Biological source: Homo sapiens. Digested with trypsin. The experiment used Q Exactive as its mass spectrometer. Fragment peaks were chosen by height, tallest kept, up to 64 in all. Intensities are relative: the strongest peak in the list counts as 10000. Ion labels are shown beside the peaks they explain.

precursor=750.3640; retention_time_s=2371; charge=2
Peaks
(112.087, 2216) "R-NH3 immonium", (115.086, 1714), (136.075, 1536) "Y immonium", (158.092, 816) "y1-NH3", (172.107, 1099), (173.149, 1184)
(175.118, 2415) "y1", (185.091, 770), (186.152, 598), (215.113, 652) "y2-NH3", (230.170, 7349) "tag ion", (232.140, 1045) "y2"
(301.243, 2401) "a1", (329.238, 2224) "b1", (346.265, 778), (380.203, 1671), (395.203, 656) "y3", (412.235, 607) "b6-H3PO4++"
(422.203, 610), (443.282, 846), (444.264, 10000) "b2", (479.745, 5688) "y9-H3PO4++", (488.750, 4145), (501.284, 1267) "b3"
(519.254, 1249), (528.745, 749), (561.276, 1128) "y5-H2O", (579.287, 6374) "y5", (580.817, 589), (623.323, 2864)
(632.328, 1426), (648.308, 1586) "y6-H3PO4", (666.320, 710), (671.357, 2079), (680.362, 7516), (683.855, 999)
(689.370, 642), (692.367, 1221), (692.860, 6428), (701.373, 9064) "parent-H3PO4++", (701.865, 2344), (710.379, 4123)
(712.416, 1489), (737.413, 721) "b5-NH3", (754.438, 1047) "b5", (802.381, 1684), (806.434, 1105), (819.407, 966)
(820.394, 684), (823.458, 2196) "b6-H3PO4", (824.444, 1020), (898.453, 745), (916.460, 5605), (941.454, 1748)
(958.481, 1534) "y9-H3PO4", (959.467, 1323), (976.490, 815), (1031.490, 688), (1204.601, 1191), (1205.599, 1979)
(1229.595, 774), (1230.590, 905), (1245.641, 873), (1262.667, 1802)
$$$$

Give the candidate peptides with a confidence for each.
(tmt)-VDGPRS(ph)PSYGR
Confidence: 98%

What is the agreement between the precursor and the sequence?
The expected m/z is 750.3639, making the error +0.1 ppm.

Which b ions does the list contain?
b1, b2, b3 and b5.

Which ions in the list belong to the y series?
y1, y2, y3 and y5.